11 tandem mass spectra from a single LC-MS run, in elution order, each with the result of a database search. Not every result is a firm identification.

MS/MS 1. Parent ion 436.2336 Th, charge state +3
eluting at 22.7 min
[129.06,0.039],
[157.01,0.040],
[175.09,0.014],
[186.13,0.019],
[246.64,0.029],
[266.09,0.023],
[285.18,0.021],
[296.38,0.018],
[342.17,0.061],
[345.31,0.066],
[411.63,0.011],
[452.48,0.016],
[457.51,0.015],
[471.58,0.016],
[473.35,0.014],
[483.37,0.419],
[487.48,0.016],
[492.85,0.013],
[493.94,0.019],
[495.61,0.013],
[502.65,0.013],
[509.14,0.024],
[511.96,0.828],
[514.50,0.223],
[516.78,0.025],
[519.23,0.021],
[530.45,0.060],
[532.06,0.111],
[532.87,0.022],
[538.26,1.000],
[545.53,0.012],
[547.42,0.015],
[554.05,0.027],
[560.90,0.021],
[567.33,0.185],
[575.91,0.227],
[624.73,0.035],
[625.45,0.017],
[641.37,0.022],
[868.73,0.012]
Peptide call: GVQGPP[Oxidation]GPAGKP[Oxidation]GR, likely, 65%; GVQGPPGP[Oxidation]AGKP[Oxidation]GR, long shot, 10%
The doubt is over which residue is modified.
Matched peaks for the first candidate:
| m/z | ion |
|---|---|
| 345.31 | y3 |
| 530.45 | y5 |
| 483.37 | y10++ |
| 511.96 | y11++ |
| 575.91 | y12++ |
| 285.18 | b3 |
| 342.17 | b4 |
| 538.26 | b12++ |
| 129.06 | a2 |

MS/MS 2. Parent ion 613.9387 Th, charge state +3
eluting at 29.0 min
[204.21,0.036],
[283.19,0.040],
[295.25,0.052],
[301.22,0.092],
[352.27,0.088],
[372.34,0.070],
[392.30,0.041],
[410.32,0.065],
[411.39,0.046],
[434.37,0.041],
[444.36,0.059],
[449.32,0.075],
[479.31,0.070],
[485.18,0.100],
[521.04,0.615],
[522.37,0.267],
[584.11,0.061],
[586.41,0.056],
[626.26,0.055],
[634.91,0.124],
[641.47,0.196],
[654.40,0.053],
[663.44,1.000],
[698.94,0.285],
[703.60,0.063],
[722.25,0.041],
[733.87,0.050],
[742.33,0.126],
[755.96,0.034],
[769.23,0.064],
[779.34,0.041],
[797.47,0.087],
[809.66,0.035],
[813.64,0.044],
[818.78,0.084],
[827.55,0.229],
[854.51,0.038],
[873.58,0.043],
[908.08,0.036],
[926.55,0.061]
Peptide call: GEP[Oxidation]GSAGPQGP[Oxidation]P[Oxidation]GPSGEEGK, likely, 70%
Matched peaks:
| m/z | ion |
|---|---|
| 204.21 | y2 |
| 703.60 | y7 |
| 352.27 | y7++ |
| 873.58 | y9 |
| 522.37 | y11++ |
| 586.41 | y12++ |
| 634.91 | y13++ |
| 663.44 | y14++ |
| 698.94 | y15++ |
| 827.55 | y18++ |
| 797.47 | b9 |
| 854.51 | b10 |
| 641.47 | a8 |
| 485.18 | y10-H2O++ or y10-NH3++ |
| 742.33 | y16++ or y8-H2O |
| 818.78 | y18-H2O++ or b18++ |

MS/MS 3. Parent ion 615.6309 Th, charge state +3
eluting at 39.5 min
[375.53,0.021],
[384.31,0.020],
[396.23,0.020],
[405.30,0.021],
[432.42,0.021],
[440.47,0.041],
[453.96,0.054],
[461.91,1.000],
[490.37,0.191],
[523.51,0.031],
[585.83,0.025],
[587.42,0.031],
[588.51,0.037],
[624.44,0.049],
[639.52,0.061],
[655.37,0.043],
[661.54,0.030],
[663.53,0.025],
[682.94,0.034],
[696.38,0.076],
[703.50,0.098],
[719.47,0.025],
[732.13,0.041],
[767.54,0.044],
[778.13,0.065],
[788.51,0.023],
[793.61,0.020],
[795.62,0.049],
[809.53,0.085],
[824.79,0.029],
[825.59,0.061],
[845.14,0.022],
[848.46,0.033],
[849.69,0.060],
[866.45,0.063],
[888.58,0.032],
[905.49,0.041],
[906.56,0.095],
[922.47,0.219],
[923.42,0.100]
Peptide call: VGP[Oxidation]P[Oxidation]GPSGNAGP[Oxidation]P[Oxidation]GPP[Oxidation]GPAGK, toss-up, 55%
Matched peaks:
| m/z | ion |
|---|---|
| 639.52 | y7 |
| 696.38 | y8 |
| 809.53 | y9 |
| 922.47 | y10 |
| 461.91 | y10++ |
| 490.37 | y11++ |
| 703.50 | y16++ |
| 732.13 | y17++ |
| 788.51 | y18++ |
| 845.14 | y19++ |
| 624.44 | b7 |
| 866.45 | b10 |
| 906.56 | b11-NH3 |

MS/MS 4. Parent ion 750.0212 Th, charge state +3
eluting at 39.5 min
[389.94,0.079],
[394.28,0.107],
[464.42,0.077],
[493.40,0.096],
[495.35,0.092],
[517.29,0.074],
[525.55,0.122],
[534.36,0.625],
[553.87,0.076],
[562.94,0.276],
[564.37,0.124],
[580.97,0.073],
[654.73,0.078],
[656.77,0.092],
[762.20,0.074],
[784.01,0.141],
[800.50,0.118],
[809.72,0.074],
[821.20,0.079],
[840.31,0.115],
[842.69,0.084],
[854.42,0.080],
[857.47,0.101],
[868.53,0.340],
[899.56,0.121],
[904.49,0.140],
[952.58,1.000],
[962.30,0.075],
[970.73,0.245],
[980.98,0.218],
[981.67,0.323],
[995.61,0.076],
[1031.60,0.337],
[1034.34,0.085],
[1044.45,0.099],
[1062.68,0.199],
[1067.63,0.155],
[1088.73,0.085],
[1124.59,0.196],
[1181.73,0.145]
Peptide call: GETGPAGRP[Oxidation]GEVGPP[Oxidation]GP[Oxidation]P[Oxidation]GP[Oxidation]AGEK, long shot, 35%
Matched peaks:
| m/z | ion |
|---|---|
| 517.29 | y5 |
| 800.50 | y8 |
| 857.47 | y9 |
| 1067.63 | y11 |
| 534.36 | y11++ |
| 762.20 | y16++ |
| 840.31 | y17++ |
| 868.53 | y18++ |
| 952.58 | y20++ |
| 980.98 | y21++ |
| 654.73 | y21+++ |
| 1031.60 | y22++ |
| 1181.73 | b13 |
| 495.35 | b6-H2O |
| 562.94 | y12++ or b12++ |
| 1124.59 | y12 or b12 |

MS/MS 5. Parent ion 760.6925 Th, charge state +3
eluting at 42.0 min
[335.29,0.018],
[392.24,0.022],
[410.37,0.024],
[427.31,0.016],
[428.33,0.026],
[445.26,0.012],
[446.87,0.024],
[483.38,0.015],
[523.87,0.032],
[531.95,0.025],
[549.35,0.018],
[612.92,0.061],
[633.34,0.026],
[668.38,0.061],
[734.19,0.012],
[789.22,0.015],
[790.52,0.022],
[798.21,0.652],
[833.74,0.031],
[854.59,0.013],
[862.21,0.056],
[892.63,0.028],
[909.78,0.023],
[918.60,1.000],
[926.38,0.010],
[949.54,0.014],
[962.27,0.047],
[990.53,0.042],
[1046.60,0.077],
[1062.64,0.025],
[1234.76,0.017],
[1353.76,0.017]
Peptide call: GENGSP[Oxidation]GAP[Oxidation]GAP[Oxidation]GHPGPP[Oxidation]GPVGPAGK, long shot, 25%; GENGSP[Oxidation]GAP[Oxidation]GAPGHP[Oxidation]GPP[Oxidation]GPVGPAGK, long shot, 5%
The doubt is over which residue is modified.
Matched peaks for the first candidate:
| m/z | ion |
|---|---|
| 892.63 | y10 |
| 446.87 | y10++ |
| 1046.60 | y12 |
| 523.87 | y12++ |
| 1353.76 | y15 |
| 798.21 | y18++ |
| 833.74 | y19++ |
| 862.21 | y20++ |
| 918.60 | y21++ |
| 962.27 | y22++ |
| 990.53 | y23++ |
| 445.26 | b5 |
| 428.33 | b5-NH3 |

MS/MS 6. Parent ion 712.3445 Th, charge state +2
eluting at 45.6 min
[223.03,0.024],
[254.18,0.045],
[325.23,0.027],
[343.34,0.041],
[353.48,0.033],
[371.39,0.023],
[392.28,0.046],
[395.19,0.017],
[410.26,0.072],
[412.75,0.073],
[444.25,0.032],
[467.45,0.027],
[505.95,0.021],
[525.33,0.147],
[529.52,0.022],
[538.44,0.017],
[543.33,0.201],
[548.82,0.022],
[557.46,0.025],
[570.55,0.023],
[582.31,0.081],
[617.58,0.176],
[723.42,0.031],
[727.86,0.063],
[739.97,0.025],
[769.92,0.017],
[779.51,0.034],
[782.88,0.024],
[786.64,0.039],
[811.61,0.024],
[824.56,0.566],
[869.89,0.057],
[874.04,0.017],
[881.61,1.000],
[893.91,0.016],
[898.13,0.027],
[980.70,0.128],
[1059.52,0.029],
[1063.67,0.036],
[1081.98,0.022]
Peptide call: GDP[Oxidation]GTVGPP[Oxidation]GPVGER, toss-up, 40%
Matched peaks:
| m/z | ion |
|---|---|
| 557.46 | y5 |
| 824.56 | y8 |
| 881.61 | y9 |
| 980.70 | y10 |
| 444.25 | b5 |
| 543.33 | b6 |
| 617.58 | y13-H2O++ |
| 325.23 | b4-H2O |
| 525.33 | b6-H2O |
| 582.31 | b7-H2O |

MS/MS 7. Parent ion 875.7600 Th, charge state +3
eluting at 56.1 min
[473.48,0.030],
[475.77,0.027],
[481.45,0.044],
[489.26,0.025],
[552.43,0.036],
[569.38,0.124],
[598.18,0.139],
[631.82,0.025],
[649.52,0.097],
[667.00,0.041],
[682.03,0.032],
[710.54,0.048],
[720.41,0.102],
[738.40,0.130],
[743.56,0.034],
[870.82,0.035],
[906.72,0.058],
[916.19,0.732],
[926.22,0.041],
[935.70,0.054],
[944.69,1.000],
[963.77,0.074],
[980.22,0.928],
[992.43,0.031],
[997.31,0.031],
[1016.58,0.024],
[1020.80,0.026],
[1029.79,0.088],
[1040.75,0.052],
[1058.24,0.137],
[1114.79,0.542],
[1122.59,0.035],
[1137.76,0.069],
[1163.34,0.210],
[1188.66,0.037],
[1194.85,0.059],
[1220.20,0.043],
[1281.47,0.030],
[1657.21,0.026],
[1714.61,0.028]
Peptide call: GEGGPP[Oxidation]GVAGPP[Oxidation]GGSGPAGPP[Oxidation]GPQGVKGER, long shot, 35%
Matched peaks:
| m/z | ion |
|---|---|
| 489.26 | y4 |
| 1040.75 | y10 |
| 1137.76 | y11 |
| 569.38 | y11++ |
| 1194.85 | y12 |
| 598.18 | y12++ |
| 682.03 | y14++ |
| 916.19 | y20++ |
| 944.69 | y21++ |
| 980.22 | y22++ |
| 1029.79 | y23++ |
| 1058.24 | y24++ |
| 1114.79 | y25++ |
| 1163.34 | y26++ |
| 1220.20 | y28++ |
| 738.40 | b9 |
| 935.70 | y21-H2O++ |
| 1020.80 | y23-H2O++ |
| 649.52 | b8-H2O |
| 720.41 | b9-H2O |
| 1188.66 | b15-H2O |

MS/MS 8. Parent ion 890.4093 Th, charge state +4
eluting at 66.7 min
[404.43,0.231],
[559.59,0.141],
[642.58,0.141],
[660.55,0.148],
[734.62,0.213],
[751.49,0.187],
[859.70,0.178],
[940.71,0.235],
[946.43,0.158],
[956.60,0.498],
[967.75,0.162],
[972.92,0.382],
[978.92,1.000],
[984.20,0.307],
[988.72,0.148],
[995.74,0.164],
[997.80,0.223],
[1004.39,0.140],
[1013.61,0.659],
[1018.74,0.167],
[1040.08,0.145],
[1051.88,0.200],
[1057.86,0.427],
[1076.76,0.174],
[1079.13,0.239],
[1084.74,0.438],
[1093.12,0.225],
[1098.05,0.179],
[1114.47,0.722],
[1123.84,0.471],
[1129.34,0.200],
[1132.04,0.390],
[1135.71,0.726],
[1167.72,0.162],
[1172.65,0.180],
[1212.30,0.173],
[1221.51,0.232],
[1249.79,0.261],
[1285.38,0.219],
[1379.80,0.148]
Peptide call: GP[Oxidation]PGPMGPP[Oxidation]GLAGPP[Oxidation]GESGREGAP[Oxidation]GAEGSP[Oxidation]GRDGSP[Oxidation]GAK, long shot, 10%; GPP[Oxidation]GPM[Oxidation]GPPGLAGPP[Oxidation]GESGREGAP[Oxidation]GAEGSP[Oxidation]GRDGSP[Oxidation]GAK, long shot, 10%; GPPGPM[Oxidation]GPP[Oxidation]GLAGPP[Oxidation]GESGREGAP[Oxidation]GAEGSP[Oxidation]GRDGSP[Oxidation]GAK, long shot, 10%; GP[Oxidation]P[Oxidation]GPMGPPGLAGPP[Oxidation]GESGREGAP[Oxidation]GAEGSP[Oxidation]GRDGSP[Oxidation]GAK, long shot, 10%
The doubt is over which residue is modified.
Matched peaks for the first candidate:
| m/z | ion |
|---|---|
| 1172.65 | y25++ |
| 1249.79 | y27++ |
| 1285.38 | y28++ |
| 984.20 | y32+++ |
| 1098.05 | y36+++ |
| 972.92 | b21++ |
| 1093.12 | b24++ |
| 1057.86 | b35+++ |
| 1114.47 | b37+++ |
| 1221.51 | b27++ or y26++ |

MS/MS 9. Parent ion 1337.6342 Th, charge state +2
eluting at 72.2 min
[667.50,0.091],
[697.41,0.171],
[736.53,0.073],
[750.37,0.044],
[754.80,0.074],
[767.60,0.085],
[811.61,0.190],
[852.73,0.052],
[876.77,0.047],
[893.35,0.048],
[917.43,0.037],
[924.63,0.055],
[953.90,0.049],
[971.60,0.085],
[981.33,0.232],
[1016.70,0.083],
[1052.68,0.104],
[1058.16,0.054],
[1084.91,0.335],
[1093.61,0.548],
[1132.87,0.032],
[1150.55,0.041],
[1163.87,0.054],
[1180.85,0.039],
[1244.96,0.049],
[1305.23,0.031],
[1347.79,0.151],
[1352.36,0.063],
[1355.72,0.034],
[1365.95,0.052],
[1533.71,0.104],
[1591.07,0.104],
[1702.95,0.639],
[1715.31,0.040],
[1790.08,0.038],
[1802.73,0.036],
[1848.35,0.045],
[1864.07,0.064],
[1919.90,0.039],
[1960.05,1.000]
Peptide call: GFP[Oxidation]GNPGAP[Oxidation]GSP[Oxidation]GPAGQQGAIGSP[Oxidation]GPAGPR, long shot, 35%
Matched peaks:
| m/z | ion |
|---|---|
| 667.50 | y7 |
| 754.80 | y8 |
| 811.61 | y9 |
| 924.63 | y10 |
| 1052.68 | y12 |
| 1180.85 | y13 |
| 1365.95 | y15 |
| 1533.71 | y17 |
| 767.60 | y17++ |
| 1591.07 | y18 |
| 852.73 | y19++ |
| 981.33 | y22++ |
| 1016.70 | y23++ |
| 1093.61 | y25++ |
| 971.60 | b11 |
| 1864.07 | b21 |
| 736.53 | y8-H2O |
| 1163.87 | y13-NH3 |
| 1347.79 | y15-H2O |
| 697.41 | b8-NH3 |
| 1084.91 | b12 or y25-H2O++ |

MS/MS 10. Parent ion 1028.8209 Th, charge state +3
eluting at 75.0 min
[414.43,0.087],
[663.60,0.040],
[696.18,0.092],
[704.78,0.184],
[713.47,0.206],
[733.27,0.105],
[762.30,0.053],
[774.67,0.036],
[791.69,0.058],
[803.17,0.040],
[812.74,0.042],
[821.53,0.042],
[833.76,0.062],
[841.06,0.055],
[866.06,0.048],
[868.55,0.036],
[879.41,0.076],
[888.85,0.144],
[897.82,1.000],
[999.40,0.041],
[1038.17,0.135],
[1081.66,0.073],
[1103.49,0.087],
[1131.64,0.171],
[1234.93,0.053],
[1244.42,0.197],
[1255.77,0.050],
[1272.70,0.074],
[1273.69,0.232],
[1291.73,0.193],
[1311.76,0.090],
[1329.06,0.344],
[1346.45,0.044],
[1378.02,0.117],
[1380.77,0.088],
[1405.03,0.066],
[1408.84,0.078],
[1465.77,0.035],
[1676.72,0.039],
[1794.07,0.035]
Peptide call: GDTGPP[Oxidation]GPQGLQGLP[Oxidation]GTGGPP[Oxidation]GENGKP[Oxidation]GEP[Oxidation]GPK, likely, 65%
Matched peaks:
| m/z | ion |
|---|---|
| 414.43 | y4 |
| 713.47 | y7 |
| 1311.76 | y13 |
| 1408.84 | y14 |
| 704.78 | y14++ |
| 1465.77 | y15 |
| 762.30 | y16++ |
| 812.74 | y17++ |
| 841.06 | y18++ |
| 1794.07 | y19 |
| 897.82 | y19++ |
| 1103.49 | y23++ |
| 1131.64 | y24++ |
| 1244.42 | y26++ |
| 1272.70 | y27++ |
| 1329.06 | y28++ |
| 1378.02 | y29++ |
| 1291.73 | b14 |
| 1273.69 | b14-H2O |
| 888.85 | y19-H2O++ or y19-NH3++ |

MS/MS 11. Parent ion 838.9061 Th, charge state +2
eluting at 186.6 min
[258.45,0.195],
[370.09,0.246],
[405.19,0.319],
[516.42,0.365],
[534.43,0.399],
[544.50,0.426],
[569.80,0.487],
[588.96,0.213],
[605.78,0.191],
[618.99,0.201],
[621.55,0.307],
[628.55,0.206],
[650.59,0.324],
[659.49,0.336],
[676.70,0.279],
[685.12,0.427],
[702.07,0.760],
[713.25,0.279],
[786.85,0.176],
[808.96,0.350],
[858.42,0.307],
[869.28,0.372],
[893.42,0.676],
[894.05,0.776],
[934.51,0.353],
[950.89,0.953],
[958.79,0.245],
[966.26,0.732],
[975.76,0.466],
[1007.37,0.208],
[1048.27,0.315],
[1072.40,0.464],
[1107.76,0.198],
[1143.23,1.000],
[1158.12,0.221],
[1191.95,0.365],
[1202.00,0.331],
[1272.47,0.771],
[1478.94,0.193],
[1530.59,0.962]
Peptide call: [Carbamyl]-TLAEMLLQEAEEEK, very likely, 90%
Modified residues: carbamylation on the N-terminus | Mass error: +0.1 ppm | Organism: Homo sapiens | Order not shown by the fragments: T1-M5, L7-E9
Matched peaks:
| m/z | ion |
|---|---|
| 405.19 | y3 |
| 534.43 | y4 |
| 588.96 | b5 |
| 702.07 | b6 |
| 1072.40 | b9 |
| 1143.23 | b10 |
| 1272.47 | b11 |
| 1530.59 | b13 |

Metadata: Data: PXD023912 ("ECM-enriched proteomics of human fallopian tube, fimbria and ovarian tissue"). Material from Homo sapiens was analysed. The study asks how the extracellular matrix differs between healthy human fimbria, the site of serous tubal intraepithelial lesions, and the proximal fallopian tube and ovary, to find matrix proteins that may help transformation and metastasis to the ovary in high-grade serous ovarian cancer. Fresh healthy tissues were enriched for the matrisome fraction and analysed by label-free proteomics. Conditions of this sample: material: fallopian tube (proximal); clinical group: healthy; extract: ECM-enriched fraction. The proteins were cleaved with trypsin. Recorded on Q Exactive. MS2 resolution: low (0.5 m/z tolerance).